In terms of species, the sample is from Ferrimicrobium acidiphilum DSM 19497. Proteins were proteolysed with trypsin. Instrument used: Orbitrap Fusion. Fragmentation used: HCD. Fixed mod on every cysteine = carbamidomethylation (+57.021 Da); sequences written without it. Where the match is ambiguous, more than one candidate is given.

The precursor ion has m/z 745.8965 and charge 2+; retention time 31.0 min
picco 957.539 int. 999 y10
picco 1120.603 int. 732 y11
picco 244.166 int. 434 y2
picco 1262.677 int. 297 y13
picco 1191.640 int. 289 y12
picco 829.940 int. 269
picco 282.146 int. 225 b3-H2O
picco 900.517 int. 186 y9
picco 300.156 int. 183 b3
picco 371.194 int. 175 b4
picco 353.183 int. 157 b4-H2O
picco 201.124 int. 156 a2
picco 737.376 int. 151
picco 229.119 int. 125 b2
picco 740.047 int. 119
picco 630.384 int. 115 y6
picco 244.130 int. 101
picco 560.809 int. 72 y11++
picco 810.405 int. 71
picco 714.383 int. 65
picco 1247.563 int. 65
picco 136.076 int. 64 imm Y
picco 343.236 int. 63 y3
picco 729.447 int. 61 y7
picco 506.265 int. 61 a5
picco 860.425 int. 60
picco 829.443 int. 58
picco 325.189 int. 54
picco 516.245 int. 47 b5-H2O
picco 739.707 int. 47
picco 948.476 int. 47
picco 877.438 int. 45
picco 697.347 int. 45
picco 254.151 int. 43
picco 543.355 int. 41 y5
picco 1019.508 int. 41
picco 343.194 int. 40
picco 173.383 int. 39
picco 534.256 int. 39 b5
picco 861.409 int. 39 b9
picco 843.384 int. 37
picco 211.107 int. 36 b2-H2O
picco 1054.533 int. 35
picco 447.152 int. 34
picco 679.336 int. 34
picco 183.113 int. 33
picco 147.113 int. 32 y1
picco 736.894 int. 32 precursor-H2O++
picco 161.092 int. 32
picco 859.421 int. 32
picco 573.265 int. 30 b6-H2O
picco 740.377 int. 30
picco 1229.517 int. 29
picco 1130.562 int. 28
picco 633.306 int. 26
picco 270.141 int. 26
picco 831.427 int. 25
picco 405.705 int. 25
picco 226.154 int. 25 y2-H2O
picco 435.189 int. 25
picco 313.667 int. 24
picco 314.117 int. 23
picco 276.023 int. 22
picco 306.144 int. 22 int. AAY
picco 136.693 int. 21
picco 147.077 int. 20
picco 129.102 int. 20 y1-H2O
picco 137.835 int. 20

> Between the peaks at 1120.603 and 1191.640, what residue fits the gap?
For a gap of 71.037, the match is alanine (A), with residue mass 71.037.

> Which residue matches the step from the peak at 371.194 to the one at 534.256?
The spacing comes out at 163.062. That corresponds to tyrosine (Y), residue mass 163.063.

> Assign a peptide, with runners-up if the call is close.
EVAAYGGNVSSLVPK
Certainty: 0.99

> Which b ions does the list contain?
b2, b3, b4, b5 and b9.

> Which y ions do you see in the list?
y1, y2, y3, y5, y6, y7, y9, y10, y11, y12 and y13.

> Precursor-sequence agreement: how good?
With a calculated m/z of 745.8961, the error comes to +0.5 ppm.